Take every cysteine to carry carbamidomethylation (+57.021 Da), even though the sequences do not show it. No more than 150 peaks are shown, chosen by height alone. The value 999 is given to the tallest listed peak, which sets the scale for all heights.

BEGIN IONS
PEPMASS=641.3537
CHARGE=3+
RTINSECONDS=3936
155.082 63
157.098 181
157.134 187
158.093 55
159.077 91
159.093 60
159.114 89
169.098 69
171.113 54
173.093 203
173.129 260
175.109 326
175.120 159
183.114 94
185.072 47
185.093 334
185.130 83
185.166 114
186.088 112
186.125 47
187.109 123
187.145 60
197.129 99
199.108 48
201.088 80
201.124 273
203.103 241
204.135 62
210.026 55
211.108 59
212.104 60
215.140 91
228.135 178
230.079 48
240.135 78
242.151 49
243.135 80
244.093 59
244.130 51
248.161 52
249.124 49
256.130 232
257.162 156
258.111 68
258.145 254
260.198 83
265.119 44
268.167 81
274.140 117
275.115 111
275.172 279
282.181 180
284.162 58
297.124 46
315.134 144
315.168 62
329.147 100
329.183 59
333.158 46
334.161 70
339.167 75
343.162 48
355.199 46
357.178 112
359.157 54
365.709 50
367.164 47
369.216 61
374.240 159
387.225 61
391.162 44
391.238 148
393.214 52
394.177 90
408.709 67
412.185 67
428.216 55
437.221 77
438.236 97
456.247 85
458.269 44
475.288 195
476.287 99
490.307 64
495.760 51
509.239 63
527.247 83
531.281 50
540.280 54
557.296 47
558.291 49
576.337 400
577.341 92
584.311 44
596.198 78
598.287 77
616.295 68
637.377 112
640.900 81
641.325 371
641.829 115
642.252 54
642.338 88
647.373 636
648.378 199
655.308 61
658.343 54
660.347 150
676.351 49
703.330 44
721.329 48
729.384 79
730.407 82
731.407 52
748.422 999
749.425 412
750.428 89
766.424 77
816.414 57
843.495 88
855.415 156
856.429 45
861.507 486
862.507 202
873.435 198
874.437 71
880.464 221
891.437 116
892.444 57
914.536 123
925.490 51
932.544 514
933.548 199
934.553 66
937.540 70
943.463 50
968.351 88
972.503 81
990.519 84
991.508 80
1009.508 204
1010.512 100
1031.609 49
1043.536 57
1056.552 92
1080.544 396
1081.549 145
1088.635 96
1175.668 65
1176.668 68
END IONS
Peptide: LSVSSTTASGVALTATTVQK
Conf.: very high, 99%
Elemental formula: C81H144N22O31 | Mass error: +1.3 ppm | Matched intensity: 62% | Bonds covered: 14 of 19 | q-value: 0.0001 | From protein: Uncharacterized protein (CHLRE_05g241950v5, A8I528) | Residues: 32-51
Fragment matches: {"155.082": "internal TA-H2O", "157.098": "internal GV", "157.134": "internal AL-CO", "159.077": "internal AS", "159.114": "internal SV-CO", "169.098": "internal SV-H2O", "171.113": "internal VA", "173.093": "internal TA", "173.129": "a2+", "175.109": "internal TT-CO", "183.114": "b2-H2O+", "185.093": "internal TT-H2O", "185.130": "internal AL", "187.109": "internal SV", "187.145": "internal LT-CO", "197.129": "internal LT-H2O", "201.124": "b2+", "203.103": "internal TT", "215.140": "internal LT", "228.135": "internal VQ", "244.130": "internal SGV", "256.130": "internal SVS-H2O", "257.162": "y2-H2O+", "258.145": "y2-NH3+", "274.140": "internal SVS", "275.172": "y2+", "282.181": "b3-H2O+", "315.168": "internal ASGV", "329.183": "internal TVQ", "365.709": "y7-H2O++", "369.216": "b4-H2O+", "374.240": "y3+", "387.225": "b4+", "456.247": "b5-H2O+", "475.288": "y4+", "476.287": "y4+ isotope", "557.296": "b6-H2O+", "576.337": "y5+", "577.341": "y5+ isotope", "647.373": "y6+", "648.378": "y6+ isotope", "658.343": "b7-H2O+", "676.351": "b7+", "729.384": "b8-H2O+", "730.407": "y7-H2O+", "731.407": "y7-H2O+ isotope", "748.422": "y7+", "749.425": "y7+ isotope", "750.428": "y7+ 2nd isotope", "816.414": "b9-H2O+", "843.495": "y8-H2O+", "861.507": "y8+", "862.507": "y8+ isotope", "873.435": "b10-H2O+", "874.437": "b10-H2O+ isotope", "891.437": "b10+", "892.444": "b10+ isotope", "914.536": "y9-H2O+", "932.544": "y9+", "933.548": "y9+ isotope", "934.553": "y9+ 2nd isotope", "972.503": "b11-H2O+", "990.519": "b11+", "1031.609": "y10+", "1043.536": "b12-H2O+", "1088.635": "y11+", "1175.668": "y12+", "1176.668": "y12+ isotope"}

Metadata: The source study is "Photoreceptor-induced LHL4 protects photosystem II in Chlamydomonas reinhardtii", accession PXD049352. Source species: Chlamydomonas reinhardtii. Mildly lysed cells crosslinked with DMTMM, thylakoids purified and separated by BN-PAGE; LHL4 bands excised, re-crosslinked, in-gel digested; 180 min LC gradient, Orbitrap Exploris 480, stepped HCD, charge 3-8. The digest was prepared with trypsin. The data come from Orbitrap Exploris 480.